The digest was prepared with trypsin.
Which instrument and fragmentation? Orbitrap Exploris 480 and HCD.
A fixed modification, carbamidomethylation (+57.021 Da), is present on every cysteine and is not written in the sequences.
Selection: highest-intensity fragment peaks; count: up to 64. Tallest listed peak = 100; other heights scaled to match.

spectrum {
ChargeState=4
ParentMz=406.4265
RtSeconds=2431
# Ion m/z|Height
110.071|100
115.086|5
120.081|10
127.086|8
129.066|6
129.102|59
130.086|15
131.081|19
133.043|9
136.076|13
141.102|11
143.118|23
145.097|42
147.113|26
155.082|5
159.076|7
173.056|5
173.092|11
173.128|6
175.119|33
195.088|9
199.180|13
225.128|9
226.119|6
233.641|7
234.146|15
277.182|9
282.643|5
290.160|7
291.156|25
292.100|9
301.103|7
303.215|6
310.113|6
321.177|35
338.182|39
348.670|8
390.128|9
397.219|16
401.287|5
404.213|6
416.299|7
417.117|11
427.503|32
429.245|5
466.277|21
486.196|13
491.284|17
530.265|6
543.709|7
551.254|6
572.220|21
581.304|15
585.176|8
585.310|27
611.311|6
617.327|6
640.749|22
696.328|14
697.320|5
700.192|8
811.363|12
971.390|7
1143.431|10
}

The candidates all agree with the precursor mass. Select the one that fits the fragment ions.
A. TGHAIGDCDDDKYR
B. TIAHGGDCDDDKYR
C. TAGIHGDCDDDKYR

C
Count the b and y ions that match: 15 for A, 14 for B and 17 for C.

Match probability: 0.99
Fragment assignments:
imm(H)	110.071
int AG	129.066
imm(C(cam))	133.043
imm(Y)	136.076
a2	145.097
b2-H2O	155.082
int GD	173.056
b2	173.092
y1	175.119
int HG	195.088
y3-NH3²⁺	225.128
y3²⁺	233.641
y4-NH3²⁺	282.643
y4²⁺	291.156
int HGD	310.113
y2	338.182
y5²⁺	348.670
y10³⁺	427.503
y3	466.277
y7²⁺	486.196
y8²⁺	543.709
y9²⁺	572.220
y4	581.304
y10²⁺	640.749
y5	696.328
y6	811.363
y7	971.390
y9	1143.431